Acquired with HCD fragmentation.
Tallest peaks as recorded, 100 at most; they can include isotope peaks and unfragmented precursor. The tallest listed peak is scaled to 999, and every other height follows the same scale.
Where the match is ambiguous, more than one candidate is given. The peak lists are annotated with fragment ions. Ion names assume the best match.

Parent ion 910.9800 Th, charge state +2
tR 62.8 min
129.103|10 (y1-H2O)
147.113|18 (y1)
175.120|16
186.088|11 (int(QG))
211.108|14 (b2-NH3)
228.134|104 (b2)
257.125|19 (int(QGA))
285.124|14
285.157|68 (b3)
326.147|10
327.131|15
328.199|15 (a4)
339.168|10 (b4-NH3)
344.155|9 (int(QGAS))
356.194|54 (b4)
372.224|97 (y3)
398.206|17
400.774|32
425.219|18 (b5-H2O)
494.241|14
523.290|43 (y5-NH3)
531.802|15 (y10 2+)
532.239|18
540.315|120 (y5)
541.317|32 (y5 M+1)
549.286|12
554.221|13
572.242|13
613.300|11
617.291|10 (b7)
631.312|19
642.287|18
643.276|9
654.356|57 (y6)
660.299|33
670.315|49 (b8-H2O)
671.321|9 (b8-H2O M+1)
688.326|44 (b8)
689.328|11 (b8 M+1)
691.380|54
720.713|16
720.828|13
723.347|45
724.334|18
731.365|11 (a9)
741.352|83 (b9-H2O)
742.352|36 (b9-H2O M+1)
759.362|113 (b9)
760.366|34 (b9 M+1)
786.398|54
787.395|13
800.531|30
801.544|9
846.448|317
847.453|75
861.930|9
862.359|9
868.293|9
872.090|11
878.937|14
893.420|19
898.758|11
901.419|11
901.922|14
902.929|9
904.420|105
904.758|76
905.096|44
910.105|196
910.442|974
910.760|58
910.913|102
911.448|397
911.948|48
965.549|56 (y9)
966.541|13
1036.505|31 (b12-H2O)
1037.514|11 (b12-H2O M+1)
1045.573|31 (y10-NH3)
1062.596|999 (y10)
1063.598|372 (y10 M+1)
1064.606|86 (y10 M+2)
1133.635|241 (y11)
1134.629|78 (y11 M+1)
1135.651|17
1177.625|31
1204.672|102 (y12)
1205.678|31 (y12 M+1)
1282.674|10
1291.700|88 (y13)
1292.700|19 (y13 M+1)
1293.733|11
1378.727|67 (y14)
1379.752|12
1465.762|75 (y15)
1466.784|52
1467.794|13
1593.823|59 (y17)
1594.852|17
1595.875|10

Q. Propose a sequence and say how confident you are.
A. VQGASSSAAPPTLNPAPQK - firm, 99%

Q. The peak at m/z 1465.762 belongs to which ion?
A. m/z 1465.762 is due to y15, that is, the last 15 residues (SSSAAPPTLNPAPQK), charge 1+.

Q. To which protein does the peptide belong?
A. Fc receptor-like A (FCRLA, Q7L513), residues 260 to 278.